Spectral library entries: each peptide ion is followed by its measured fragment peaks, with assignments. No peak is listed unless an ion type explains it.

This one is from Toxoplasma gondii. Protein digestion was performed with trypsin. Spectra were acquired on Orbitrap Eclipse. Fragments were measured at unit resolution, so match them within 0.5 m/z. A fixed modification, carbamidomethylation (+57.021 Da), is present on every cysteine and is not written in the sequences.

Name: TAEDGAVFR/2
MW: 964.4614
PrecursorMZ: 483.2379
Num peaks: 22
120.07 6 imm(F)
145.10 100 a2
155.19 7 b2-H2O
158.10 7 y1-NH3
173.09 62 b2
175.12 24 y1
284.22 10 b3-H2O
302.29 7 b3
305.18 11 y2-NH3
322.11 19 y2
421.33 11 y3
474.56 10 p-H2O^2
492.37 7 y4
549.39 45 y5
550.31 15 y5 isotope
664.42 47 y6
665.44 18 y6 isotope
775.44 14 y7-H2O
793.44 85 y7
794.48 35 y7 isotope
864.49 14 y8
865.50 9 y8 isotope
Confidence: confident

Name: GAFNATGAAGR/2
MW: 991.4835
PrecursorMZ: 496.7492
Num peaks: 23
101.07 19 a2
120.05 100 imm(F)
129.10 23 b2
175.12 19 y1
276.22 10 b3
303.25 11 y3
373.21 9 b4-NH3
374.29 14 y4
431.33 88 y5
432.30 15 y5 isotope
444.32 8 b5-NH3
461.20 7 b5
532.37 88 y6
533.38 22 y6 isotope
585.37 32 y7-H2O
586.27 10 y7-H2O isotope
603.41 56 y7
604.39 22 y7 isotope
699.41 13 y8-H2O
700.46 14 y8-NH3
717.47 67 y8
718.45 29 y8 isotope
864.56 11 y9
Confidence: confident

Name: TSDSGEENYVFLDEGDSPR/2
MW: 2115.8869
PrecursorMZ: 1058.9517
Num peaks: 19
175.07 17 y1
286.19 12 b3-H2O
359.20 33 y3
430.22 10 b5-H2O
531.26 22 y5
660.28 23 y6
661.30 11 y6 isotope
775.42 40 y7
888.47 35 y8
889.43 14 y8 isotope
983.52 13 b9
1035.54 100 y9
1036.66 45 y9 isotope
1134.64 47 y10
1135.73 15 y10 isotope
1297.66 20 y11
1411.72 23 y12
1412.57 10 y12 isotope
1540.78 23 y13
Confidence: confident

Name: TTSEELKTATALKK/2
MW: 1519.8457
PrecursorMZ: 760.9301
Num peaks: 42
129.15 100 y1-H2O
147.12 22 y1
175.13 29 a2
185.11 13 b2-H2O
203.13 16 b2
257.17 9 y2-H2O
272.17 16 b3-H2O
275.27 24 y2
388.29 11 y3
401.25 11 b4-H2O
419.17 11 b4
459.28 15 y4
530.28 13 b5-H2O
542.63 8 y5-H2O
548.31 19 b5
560.43 10 y5
616.52 14 y11^2
631.42 11 y6
643.32 9 b6-H2O
660.14 49 y12^2
661.38 12 b6
710.70 24 y13^2
714.55 12 y7-H2O
732.55 48 y7
733.58 16 y7 isotope
751.85 21 p-H2O^2
860.62 40 y8
861.71 14 y8 isotope
961.51 9 b9
973.76 34 y9
974.74 11 y9 isotope
1044.65 12 b10-H2O
1102.79 16 y10
1103.80 9 y10 isotope
1115.69 9 b11-H2O
1133.69 12 b11
1228.77 9 b12-H2O
1231.80 10 y11
1246.73 15 b12
1247.74 9 b12 isotope
1318.82 24 y12
1319.82 15 y12 isotope
Confidence: confident